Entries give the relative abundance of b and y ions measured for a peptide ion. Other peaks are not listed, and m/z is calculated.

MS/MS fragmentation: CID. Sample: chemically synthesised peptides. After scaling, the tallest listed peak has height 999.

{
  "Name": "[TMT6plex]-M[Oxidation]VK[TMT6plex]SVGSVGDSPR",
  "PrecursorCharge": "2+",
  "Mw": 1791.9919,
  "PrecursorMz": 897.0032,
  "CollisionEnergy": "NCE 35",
  "ms2": [[272.172, 30, "y2"], [359.204, 999, "y3"], [377.206, 20, "b1"], [474.231, 10, "y4"], [476.274, 20, "b2"], [531.252, 70, "y5"], [630.321, 60, "y6"], [631.881, 20, "b8^2"], [659.370, 50, "y11^2"], [660.391, 20, "b9^2"], [708.904, 140, "y12^2"], [717.353, 80, "y7"], [761.421, 40, "b11^2"], [774.374, 150, "y8"], [809.947, 20, "b12^2"], [833.532, 220, "b3"], [873.442, 100, "y9"], [920.564, 20, "b4"], [960.474, 150, "y10"], [1019.632, 40, "b5"], [1076.654, 20, "b6"], [1163.686, 20, "b7"], [1262.754, 20, "b8"], [1317.732, 60, "y11"], [1319.776, 20, "b9"], [1416.801, 70, "y12"], [1434.803, 490, "b10"], [1521.835, 20, "b11"], [1618.887, 20, "b12"]]
}

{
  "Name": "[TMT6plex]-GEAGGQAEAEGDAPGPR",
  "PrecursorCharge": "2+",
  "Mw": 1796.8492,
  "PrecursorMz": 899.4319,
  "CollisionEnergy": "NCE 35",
  "ms2": [[272.172, 10, "y2"], [329.193, 10, "y3"], [416.234, 70, "b2"], [426.246, 60, "y4"], [487.271, 30, "b3"], [497.283, 889, "y5"], [544.293, 40, "b4"], [601.314, 30, "b5"], [669.331, 140, "y7"], [729.373, 90, "b6"], [798.374, 30, "y8"], [800.410, 80, "b7"], [869.411, 150, "y9"], [929.453, 150, "b8"], [998.454, 40, "y10"], [1000.490, 50, "b9"], [1069.491, 60, "y11"], [1129.532, 180, "b10"], [1186.554, 20, "b11"], [1197.549, 10, "y12"], [1254.571, 30, "y13"], [1301.581, 999, "b12"], [1311.592, 50, "y14"], [1372.618, 140, "b13"], [1382.630, 90, "y15"], [1511.672, 10, "y16"], [1526.692, 10, "b15"], [1623.745, 20, "b16"]]
}

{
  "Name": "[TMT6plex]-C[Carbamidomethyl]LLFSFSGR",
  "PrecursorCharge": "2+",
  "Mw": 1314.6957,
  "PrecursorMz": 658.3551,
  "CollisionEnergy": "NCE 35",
  "ms2": [[232.140, 30, "y2"], [319.172, 50, "y3"], [390.201, 659, "b1"], [463.758, 40, "y8^2"], [466.241, 110, "y4"], [503.285, 639, "b2"], [553.273, 300, "y5"], [616.369, 999, "b3"], [700.341, 569, "y6"], [763.437, 639, "b4"], [813.425, 639, "y7"], [850.469, 480, "b5"], [926.509, 659, "y8"], [997.538, 170, "b6"], [1084.570, 200, "b7"], [1141.591, 180, "b8"]]
}

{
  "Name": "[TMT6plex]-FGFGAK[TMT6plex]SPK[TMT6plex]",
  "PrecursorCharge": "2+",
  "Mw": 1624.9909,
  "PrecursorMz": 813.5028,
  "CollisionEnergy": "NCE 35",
  "ms2": [[376.276, 549, "y1"], [377.239, 390, "b1"], [434.260, 240, "b2"], [459.313, 100, "y4^2"], [473.328, 999, "y2"], [494.831, 50, "y5^2"], [523.342, 190, "y6^2"], [533.826, 140, "b6^2"], [560.361, 460, "y3"], [577.342, 210, "b7^2"], [581.328, 420, "b3"], [596.876, 170, "y7^2"], [625.869, 609, "b8^2"], [638.350, 370, "b4"], [709.387, 300, "b5"], [917.618, 400, "y4"], [988.656, 190, "y5"], [1045.677, 789, "y6"], [1066.645, 869, "b6"], [1153.677, 789, "b7"], [1192.745, 250, "y7"], [1249.767, 739, "y8"], [1250.730, 340, "b8"]]
}

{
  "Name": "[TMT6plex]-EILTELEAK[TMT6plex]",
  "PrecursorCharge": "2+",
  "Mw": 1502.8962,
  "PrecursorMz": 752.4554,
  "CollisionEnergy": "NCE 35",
  "ms2": [[345.223, 30, "y4^2"], [359.213, 50, "b1"], [376.276, 549, "y1"], [447.313, 839, "y2"], [460.269, 20, "y6^2"], [472.297, 759, "b2"], [516.811, 20, "y7^2"], [573.353, 50, "y8^2"], [576.355, 450, "y3"], [585.381, 500, "b3"], [686.429, 440, "b4"], [689.440, 769, "y4"], [815.471, 639, "b5"], [818.482, 390, "y5"], [919.530, 759, "y6"], [928.555, 420, "b6"], [1032.614, 689, "y7"], [1057.598, 999, "b7"], [1128.635, 390, "b8"], [1145.698, 70, "y8"]]
}

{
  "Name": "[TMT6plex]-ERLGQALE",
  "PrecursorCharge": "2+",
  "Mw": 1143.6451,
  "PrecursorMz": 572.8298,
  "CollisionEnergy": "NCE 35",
  "ms2": [[261.145, 80, "y2"], [332.182, 20, "y3"], [343.213, 80, "b4^2"], [359.213, 70, "b1"], [393.727, 20, "y7^2"], [407.243, 190, "b5^2"], [442.761, 629, "b6^2"], [460.240, 40, "y4"], [499.303, 999, "b7^2"], [515.314, 150, "b2"], [517.262, 240, "y5"], [628.398, 20, "b3"], [630.346, 20, "y6"], [685.419, 30, "b4"], [786.447, 90, "y7"], [813.478, 70, "b5"], [884.515, 200, "b6"], [997.599, 40, "b7"]]
}

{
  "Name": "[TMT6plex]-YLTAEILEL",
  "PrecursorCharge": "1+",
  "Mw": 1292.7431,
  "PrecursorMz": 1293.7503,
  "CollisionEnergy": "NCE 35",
  "ms2": [[393.234, 30, "b1"], [506.318, 100, "b2"], [607.365, 140, "b3"], [678.402, 180, "b4"], [807.445, 939, "b5"], [920.529, 959, "b6"], [1033.613, 919, "b7"], [1162.656, 999, "b8"]]
}

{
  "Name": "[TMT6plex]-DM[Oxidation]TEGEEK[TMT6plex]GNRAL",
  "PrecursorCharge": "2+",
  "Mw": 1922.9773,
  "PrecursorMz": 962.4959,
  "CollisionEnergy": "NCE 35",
  "ms2": [[345.197, 210, "b1"], [444.285, 18, "y6^2"], [473.283, 35, "y4"], [508.806, 35, "y7^2"], [530.305, 88, "y5"], [593.280, 53, "b3"], [601.838, 140, "y9^2"], [666.359, 70, "y10^2"], [716.883, 70, "y11^2"], [722.323, 228, "b4"], [779.344, 35, "b5"], [783.380, 35, "b10^2"], [790.401, 999, "y12^2"], [861.430, 280, "b11^2"], [887.562, 683, "y6"], [896.949, 263, "b12^2"], [908.387, 421, "b6"], [1016.605, 333, "y7"], [1037.429, 228, "b7"], [1145.648, 35, "y8"], [1202.669, 614, "y9"], [1331.712, 70, "y10"], [1394.687, 35, "b8"], [1432.759, 70, "y11"], [1579.795, 88, "y12"]]
}

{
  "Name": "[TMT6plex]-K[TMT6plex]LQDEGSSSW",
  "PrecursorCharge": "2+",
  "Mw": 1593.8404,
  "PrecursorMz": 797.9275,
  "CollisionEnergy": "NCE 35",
  "ms2": [[292.129, 34, "y2"], [523.215, 136, "y5"], [536.824, 659, "b5^2"], [565.335, 261, "b6^2"], [587.428, 272, "b1"], [608.851, 692, "b7^2"], [652.257, 942, "y6"], [695.883, 999, "b9^2"], [700.512, 125, "b2"], [767.284, 79, "y7"], [828.571, 170, "b3"], [895.343, 23, "y8"], [943.598, 443, "b4"], [1008.427, 34, "y9"], [1072.640, 114, "b5"], [1129.662, 68, "b6"], [1216.694, 79, "b7"], [1303.726, 34, "b8"], [1390.758, 11, "b9"]]
}

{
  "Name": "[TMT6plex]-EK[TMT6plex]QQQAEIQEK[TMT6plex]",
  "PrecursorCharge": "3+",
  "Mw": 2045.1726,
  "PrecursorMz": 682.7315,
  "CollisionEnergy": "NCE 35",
  "ms2": [[358.739, 20, "b2^2"], [359.213, 40, "b1"], [376.276, 140, "y1"], [422.768, 50, "b3^2"], [473.774, 60, "y6^2"], [486.798, 140, "b4^2"], [505.318, 130, "y2"], [537.803, 30, "y7^2"], [550.827, 350, "b5^2"], [586.345, 280, "b6^2"], [601.833, 20, "y8^2"], [633.377, 260, "y3"], [650.867, 999, "b7^2"], [665.862, 240, "y9^2"], [707.409, 270, "b8^2"], [716.471, 40, "b2"], [746.461, 180, "y4"], [771.438, 180, "b9^2"], [835.959, 140, "b10^2"], [844.529, 90, "b3"], [875.504, 90, "y5"], [946.541, 480, "y6"], [972.588, 10, "b4"], [1074.599, 20, "y7"], [1100.646, 20, "b5"], [1171.684, 10, "b6"], [1300.726, 10, "b7"]]
}